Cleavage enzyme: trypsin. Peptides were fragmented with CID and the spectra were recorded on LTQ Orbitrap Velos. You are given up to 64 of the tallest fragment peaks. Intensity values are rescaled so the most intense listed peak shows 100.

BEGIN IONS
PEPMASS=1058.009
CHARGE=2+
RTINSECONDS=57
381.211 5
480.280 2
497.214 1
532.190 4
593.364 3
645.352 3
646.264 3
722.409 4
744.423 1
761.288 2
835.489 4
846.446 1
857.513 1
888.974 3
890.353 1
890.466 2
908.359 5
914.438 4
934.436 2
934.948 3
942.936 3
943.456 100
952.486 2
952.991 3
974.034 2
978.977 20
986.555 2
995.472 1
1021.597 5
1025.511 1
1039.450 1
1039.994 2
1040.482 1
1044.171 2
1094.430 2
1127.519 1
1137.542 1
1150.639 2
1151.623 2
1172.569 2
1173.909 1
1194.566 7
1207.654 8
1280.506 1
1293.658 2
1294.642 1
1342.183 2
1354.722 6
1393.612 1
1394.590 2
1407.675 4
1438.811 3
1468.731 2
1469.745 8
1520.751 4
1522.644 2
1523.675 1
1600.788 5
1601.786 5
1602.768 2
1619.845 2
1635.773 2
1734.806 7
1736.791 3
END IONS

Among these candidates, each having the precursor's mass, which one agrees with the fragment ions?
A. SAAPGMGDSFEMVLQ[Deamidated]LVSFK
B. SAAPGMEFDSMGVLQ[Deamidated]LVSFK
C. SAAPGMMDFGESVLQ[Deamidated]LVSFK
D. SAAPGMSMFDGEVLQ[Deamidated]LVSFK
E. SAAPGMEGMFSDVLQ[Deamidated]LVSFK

Option C: SAAPGMMDFGESVLQ[Deamidated]LVSFK. The b and y ion matches total 12 for A, 12 for B, 20 for C, 12 for D and 12 for E.

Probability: 0.99
Labelled peaks: 381.211 (y3), 480.280 (y4), 497.214 (b6-H2O), 532.190 (int(PGMMD)), 593.364 (y5), 646.264 (b7), 722.409 (y6), 761.288 (b8), 835.489 (y7), 890.353 (b9-H2O), 908.359 (b9), 934.436 (y17-H2O^2), 934.948 (y17-NH3^2), 943.456 (y17^2), 978.977 (y18^2), 1021.597 (y9), 1094.430 (b11), 1150.639 (y10), 1207.654 (y11), 1354.722 (y12), 1393.612 (b14), 1469.745 (y13), 1522.644 (b15), 1600.788 (y14), 1601.786 (y14+i), 1734.806 (b17)